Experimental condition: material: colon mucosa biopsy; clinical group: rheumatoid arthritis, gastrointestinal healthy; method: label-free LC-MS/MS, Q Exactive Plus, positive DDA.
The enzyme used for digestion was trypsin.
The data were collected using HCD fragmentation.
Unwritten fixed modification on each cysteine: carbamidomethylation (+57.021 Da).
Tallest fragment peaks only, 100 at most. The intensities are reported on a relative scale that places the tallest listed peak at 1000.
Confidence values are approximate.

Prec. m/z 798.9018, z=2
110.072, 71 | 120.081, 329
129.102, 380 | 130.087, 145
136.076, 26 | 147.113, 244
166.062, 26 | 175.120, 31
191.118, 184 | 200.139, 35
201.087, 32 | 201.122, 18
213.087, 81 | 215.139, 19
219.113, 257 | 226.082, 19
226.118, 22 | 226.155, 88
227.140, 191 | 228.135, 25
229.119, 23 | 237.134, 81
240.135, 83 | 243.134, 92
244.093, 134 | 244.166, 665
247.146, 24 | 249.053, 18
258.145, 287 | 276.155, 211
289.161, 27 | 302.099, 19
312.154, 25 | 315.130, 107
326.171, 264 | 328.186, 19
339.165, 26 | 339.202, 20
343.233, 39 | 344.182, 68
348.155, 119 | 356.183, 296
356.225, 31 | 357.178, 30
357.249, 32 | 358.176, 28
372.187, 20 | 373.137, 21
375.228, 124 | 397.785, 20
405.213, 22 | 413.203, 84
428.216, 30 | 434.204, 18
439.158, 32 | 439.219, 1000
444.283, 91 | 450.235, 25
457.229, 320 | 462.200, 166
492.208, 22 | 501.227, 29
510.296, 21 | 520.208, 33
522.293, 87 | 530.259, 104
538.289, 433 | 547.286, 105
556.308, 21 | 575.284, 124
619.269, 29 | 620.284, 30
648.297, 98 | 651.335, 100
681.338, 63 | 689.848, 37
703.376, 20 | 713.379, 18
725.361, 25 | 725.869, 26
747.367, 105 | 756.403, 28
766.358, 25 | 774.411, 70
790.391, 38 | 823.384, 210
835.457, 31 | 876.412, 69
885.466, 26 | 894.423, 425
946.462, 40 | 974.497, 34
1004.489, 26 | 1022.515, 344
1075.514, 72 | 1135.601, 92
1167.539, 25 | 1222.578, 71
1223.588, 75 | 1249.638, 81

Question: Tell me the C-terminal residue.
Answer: K, that is, lysine.

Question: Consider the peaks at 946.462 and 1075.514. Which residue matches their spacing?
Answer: A difference of 129.052 is observed; it matches glutamate (E), residue mass 129.043.

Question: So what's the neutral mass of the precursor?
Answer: Multiplying (m/z − 1.00728) by 2 gives a neutral mass of 1595.789 Da.

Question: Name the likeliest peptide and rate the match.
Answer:
#1 FAENLKAGDEFVEK (prob. 99%)

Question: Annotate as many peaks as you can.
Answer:
* 894.423 = y8
* 129.102 = y1-18
* 1022.515 = y9
* 120.081 = Imm-F
* 258.145 = y2-18
* 219.113 = b2
* 147.113 = y1
* 276.155 = y2
* 823.384 = y7
* 191.118 = a2
* 462.200 = b4
* 130.087 = y1-17
* 244.093 = internal EN
* 375.228 = y3
* 575.284 = b5
* 348.155 = b3
* 315.130 = internal AEN
* 547.286 = a5
* 651.335 = y5
* 1135.601 = y10
* 522.293 = y4
* 1249.638 = y11
* 1223.588 = b11 isotope
* 1075.514 = b10
* 1222.578 = b11
* 774.411 = b7
* 876.412 = y8-18
* 681.338 = y12-17^2
* 946.462 = b9
* 790.391 = precursor-17^2
* 689.848 = y12^2
* 200.139 = internal KA
* 201.087 = internal AE
* 428.216 = internal AENL
* 357.178 = internal ENL
* 756.403 = b7-18
* 725.869 = y13^2 isotope
* 339.165 = internal ENL-18
* 766.358 = y6
* 725.361 = y13^2
* 228.135 = internal NL
* 247.146 = internal FV
* 229.119 = internal VE
* 373.137 = internal AGDE
* 372.187 = internal KAGD
* 703.376 = b6
* 226.082 = internal EN-18
* 302.099 = internal GDE
* 201.122 = internal VE-28
* 434.204 = a4

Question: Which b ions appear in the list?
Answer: b2, b3, b4, b5, b6, b7, b9, b10 and b11.

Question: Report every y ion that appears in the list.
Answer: y1, y2, y3, y4, y5, y6, y7, y8, y9, y10, y11, y12 and y13.

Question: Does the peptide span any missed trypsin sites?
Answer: Cleavage did not occur after K6; the total is 1.

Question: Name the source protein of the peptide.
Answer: Hydroxyacyl-coenzyme A dehydrogenase, mitochondrial (HADH, Q16836), residues 82 to 95.